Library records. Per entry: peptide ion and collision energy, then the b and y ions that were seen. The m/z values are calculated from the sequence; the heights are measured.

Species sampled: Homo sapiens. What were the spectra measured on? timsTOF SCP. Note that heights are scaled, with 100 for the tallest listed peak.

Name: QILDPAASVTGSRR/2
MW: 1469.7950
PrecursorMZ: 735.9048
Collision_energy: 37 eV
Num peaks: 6
242.150 100 b2
355.234 41 b3
470.261 75 b4
762.422 63 y7
833.459 66 y8
1001.549 29 y10

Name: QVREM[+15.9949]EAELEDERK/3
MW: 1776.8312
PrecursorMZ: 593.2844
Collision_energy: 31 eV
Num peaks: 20
338.667 71 y5 2+
395.182 60 b6 2+
395.209 71 y6 2+
430.700 36 b7 2+
432.257 64 y3
495.221 100 b8 2+
495.249 57 y8 2+
513.278 36 b4
547.283 87 y4
633.288 51 y10 2+
660.313 40 b5
673.798 55 b11 2+
676.326 36 y5
789.356 23 b6
789.410 34 y6
816.370 11 b13 2+
860.393 26 b7
918.453 46 y7
989.436 23 b8
989.490 13 y8

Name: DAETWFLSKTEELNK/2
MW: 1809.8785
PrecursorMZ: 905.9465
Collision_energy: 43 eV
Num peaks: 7
261.156 59 y2
417.162 53 b4
503.282 100 y4
632.325 34 y5
750.309 18 b6
861.468 43 y7
948.500 58 y8

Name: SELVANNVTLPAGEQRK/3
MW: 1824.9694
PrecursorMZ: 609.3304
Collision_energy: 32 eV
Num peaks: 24
217.082 37 b2
330.166 42 b3
393.217 46 y7 2+
431.272 29 y3
449.759 54 y8 2+
500.271 28 b5
500.283 39 y9 2+
560.315 17 y4
606.838 35 y11 2+
614.314 32 b6
617.337 41 y5
663.860 36 y12 2+
688.374 15 y6
699.378 75 y13 2+
728.357 52 b7
748.913 39 y14 2+
785.426 100 y7
805.455 33 y15 2+
827.426 15 b8
869.976 15 y16 2+
898.510 40 y8
999.558 63 y9
1098.627 18 y10
1212.670 17 y11

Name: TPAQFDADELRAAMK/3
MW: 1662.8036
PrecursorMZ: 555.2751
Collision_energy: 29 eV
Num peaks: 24
270.145 55 b3
278.153 39 y2
349.190 61 y3
398.203 60 b4
409.731 27 y7 2+
420.228 55 y4
502.763 78 y9 2+
560.277 100 y10 2+
576.329 13 y5
622.799 28 b11 2+
633.811 48 y11 2+
658.318 76 b12 2+
660.299 43 b6
689.413 30 y6
693.836 76 b13 2+
697.840 72 y12 2+
733.359 60 y13 2+
759.356 53 b14 2+
781.885 82 y14 2+
818.455 39 y7
846.363 62 b8
933.482 43 y8
975.405 6 b9
1004.519 40 y9

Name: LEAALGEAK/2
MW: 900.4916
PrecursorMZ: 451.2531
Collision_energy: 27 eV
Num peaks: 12
218.150 26 y2
243.134 46 b2
314.171 32 b3
347.193 20 y3
385.208 22 b4
404.214 98 y4
517.298 51 y5
555.314 26 b6
588.335 52 y6
659.372 100 y7
684.356 14 b7
788.415 69 y8

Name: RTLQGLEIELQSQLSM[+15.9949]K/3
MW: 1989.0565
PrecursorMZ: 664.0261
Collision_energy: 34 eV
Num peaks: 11
294.148 31 y2
381.180 45 y3
475.752 76 y8 2+
494.264 42 y4
669.404 63 b6
684.878 60 b12 2+
709.355 51 y6
798.447 100 b7
837.413 42 y7
911.531 30 b8
1040.573 24 b9

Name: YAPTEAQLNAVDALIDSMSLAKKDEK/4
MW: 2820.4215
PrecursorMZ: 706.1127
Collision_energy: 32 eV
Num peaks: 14
391.182 53 y3
519.277 54 y4
562.251 59 b5
626.316 60 y11 2+
682.858 41 y12 2+
739.400 44 y13 2+
761.346 43 b7
774.919 100 y14 2+
832.432 50 y15 2+
874.430 34 b8
881.966 55 y16 2+
917.485 31 y17 2+
974.506 51 y18 2+
1338.165 5 b25 2+